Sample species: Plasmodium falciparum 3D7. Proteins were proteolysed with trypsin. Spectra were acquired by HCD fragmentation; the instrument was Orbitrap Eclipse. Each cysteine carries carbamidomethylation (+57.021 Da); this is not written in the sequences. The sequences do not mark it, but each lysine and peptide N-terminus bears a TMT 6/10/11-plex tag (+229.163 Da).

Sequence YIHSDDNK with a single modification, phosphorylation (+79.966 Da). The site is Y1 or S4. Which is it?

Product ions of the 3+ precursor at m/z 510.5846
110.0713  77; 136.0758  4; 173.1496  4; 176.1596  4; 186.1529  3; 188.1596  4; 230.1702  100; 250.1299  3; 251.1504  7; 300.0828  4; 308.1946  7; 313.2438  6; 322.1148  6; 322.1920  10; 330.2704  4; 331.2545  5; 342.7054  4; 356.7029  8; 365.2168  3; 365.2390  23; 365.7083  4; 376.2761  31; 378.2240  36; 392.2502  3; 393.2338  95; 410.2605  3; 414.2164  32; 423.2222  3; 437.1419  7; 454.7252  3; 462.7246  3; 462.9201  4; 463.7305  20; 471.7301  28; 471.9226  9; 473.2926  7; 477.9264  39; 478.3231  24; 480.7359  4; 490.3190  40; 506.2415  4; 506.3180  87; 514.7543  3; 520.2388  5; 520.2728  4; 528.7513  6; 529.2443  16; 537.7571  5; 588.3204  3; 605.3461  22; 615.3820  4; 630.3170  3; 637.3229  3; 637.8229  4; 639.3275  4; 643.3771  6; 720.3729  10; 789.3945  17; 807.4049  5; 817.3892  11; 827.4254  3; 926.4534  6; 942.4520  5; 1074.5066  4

Agreement with b3(2+) at 322.1920, b1 at 393.2338 and b2 at 506.3180 is found for S4 but not for Y1. YIHS[Phospho]DDNK, modified at S4.

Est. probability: 0.99
Peaks accounted for: 110.0713 -> imm. H | 136.0758 -> imm. Y | 230.1702 -> tag ion | 251.1504 -> int. IH | 322.1920 -> b3(2+) | 356.7029 -> b4-H3PO4(2+) | 365.2390 -> a1 | 376.2761 -> y1 | 393.2338 -> b1 | 414.2164 -> b5-H3PO4(2+) | 463.7305 -> y6-H3PO4(2+) | 471.7301 -> b6-H3PO4(2+) | 473.2926 -> y2-NH3 | 477.9264 -> prec-H3PO4(3+) | 478.3231 -> a2 | 490.3190 -> y2 | 506.3180 -> b2 | 520.2728 -> y7-H3PO4(2+) | 528.7513 -> b7-H3PO4(2+) | 588.3204 -> y3-NH3 | 605.3461 -> y3 | 615.3820 -> a3 | 643.3771 -> b3 | 720.3729 -> y4 | 789.3945 -> y5-H3PO4 | 827.4254 -> b5-H3PO4 | 926.4534 -> y6-H3PO4 | 942.4520 -> b6-H3PO4